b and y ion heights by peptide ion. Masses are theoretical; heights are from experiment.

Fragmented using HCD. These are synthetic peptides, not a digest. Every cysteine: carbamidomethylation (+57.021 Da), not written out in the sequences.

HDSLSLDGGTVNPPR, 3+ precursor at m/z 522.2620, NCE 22
(483.267 100) y4|(369.224 73) y3|(582.336 38) y5|(540.241 27) b5|(983.443 24) b10|(768.352 22) b7|(653.325 21) b6|(492.225 18) b10^2+|
(797.426 16) y8|(882.395 14) b9|(291.672 13) y5^2+|(683.383 13) y6|(413.190 12) b8^2+|(740.405 11) y7|(912.453 11) y9|(185.116 10) y3^2+|
(453.209 10) b4|(384.680 9) b7^2+|(825.374 8) b8|(441.701 7) b9^2+|(242.137 6) y4^2+|(456.730 6) y9^2+|(272.172 5) y2|(370.706 5) y7^2+|
(399.217 5) y8^2+|(1196.554 4) b12|(175.119 3) y1|(253.093 3) b2|(342.195 3) y6^2+|(513.272 3) y10^2+|(1082.511 3) b11|(541.759 1) b11^2+

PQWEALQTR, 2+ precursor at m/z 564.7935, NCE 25
(903.468 100) y7|(226.119 61) b2|(717.389 24) y6|(588.346 19) y5|(517.309 10) y4|(1031.527 10) y8|(412.198 9) b3|(404.225 7) y3|
(541.241 7) b4|(516.267 6) y8^2+|(276.167 3) y2|(612.278 3) b5|(175.119 2) y1|(725.362 2) b6|(452.238 1) y7^2+

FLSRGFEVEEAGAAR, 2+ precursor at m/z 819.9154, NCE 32
(175.119 100) y1|(802.405 100) y8|(1135.538 100) y11|(445.252 60) y5|(261.160 40) b2|(574.294 40) y6|(837.425 40) b7|(1065.536 40) b9|
(1194.579 40) b10|(504.293 20) b4|(703.337 20) y7|(931.448 20) y9|(936.494 20) b8

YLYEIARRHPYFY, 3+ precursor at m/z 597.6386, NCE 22
(757.881 100) y11^2+|(277.155 18) b2|(814.423 16) y12^2+|(731.883 10) b11^2+|(676.349 9) y10^2+|(805.417 9) b12^2+|(601.825 6) b9^2+|(329.150 5) y2|
(182.081 4) y1|(611.828 3) y9^2+|(589.266 2) y4

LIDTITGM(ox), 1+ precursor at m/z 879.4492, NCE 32
(443.250 100) b4|(324.122 75) y3|(227.175 55) b2|(342.202 33) b3|(223.075 32) y2|(166.053 29) y1|(437.206 14) y4|(657.382 11) b6|
(556.334 7) b5

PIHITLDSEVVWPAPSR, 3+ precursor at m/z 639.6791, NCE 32
(527.294 100) y5|(713.373 34) y6|(1105.589 29) b10|(1006.520 27) b9|(1204.657 16) b11|(812.441 14) y7|(264.150 10) y5^2+|(359.204 10) y3|
(790.446 9) b7|(430.241 8) y4|(461.287 8) b4|(348.203 6) b3|(357.190 6) y6^2+|(503.764 6) b9^2+|(175.119 5) y1|(877.478 5) b8|
(439.243 4) b8^2+|(562.335 4) b5|(675.419 4) b6|(211.144 1) b2

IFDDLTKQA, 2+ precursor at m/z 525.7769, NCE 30
(790.394 100) y7|(937.463 56) y8|(261.160 41) b2|(346.208 29) y3|(675.367 27) y6|(447.256 24) y4|(491.214 17) b4|(218.114 15) y2|
(560.340 12) y5|(376.187 10) b3|(469.235 5) y8^2+|(481.253 5) b8^2+|(833.440 2) b7

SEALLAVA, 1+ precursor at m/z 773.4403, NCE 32
(288.119 100) b3|(401.203 56) b4|(585.324 23) b6|(514.287 21) b5|(217.082 20) b2|(189.123 8) y2|(684.393 4) b7

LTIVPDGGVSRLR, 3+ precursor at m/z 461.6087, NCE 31
(478.767 100) y9^2+|(372.727 44) y7^2+|(584.844 40) y11^2+|(528.301 35) y10^2+|(635.367 19) y12^2+|(215.139 17) b2|(175.119 4) y1|(430.241 3) y8^2+|
(956.527 3) y9|(328.223 2) b3|(744.448 2) y7|(939.515 2) b10